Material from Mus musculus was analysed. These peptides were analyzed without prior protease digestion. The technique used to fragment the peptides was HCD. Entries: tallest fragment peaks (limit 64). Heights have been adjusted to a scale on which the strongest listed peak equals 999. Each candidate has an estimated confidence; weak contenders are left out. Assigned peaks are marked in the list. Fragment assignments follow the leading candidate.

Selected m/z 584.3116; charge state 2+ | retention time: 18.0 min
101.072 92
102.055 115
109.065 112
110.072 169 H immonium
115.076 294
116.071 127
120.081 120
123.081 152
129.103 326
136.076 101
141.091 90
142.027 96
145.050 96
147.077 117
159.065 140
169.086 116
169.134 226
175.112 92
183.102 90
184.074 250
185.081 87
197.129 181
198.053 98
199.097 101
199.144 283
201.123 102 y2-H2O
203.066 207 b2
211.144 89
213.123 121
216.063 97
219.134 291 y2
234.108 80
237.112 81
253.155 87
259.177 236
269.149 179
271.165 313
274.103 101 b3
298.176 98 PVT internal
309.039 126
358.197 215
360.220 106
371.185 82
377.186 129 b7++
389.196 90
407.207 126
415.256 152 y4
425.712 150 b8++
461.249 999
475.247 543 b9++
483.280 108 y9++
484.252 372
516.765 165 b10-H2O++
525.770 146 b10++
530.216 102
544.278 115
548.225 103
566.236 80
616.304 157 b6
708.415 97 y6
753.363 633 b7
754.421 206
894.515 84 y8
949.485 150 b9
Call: SDASVRHPVTV - very high, 99%
Mods: none | Mass error: +3.6 ppm | Explained intensity: 32% | Residues the ladder does not order: S1-D2, S4-V5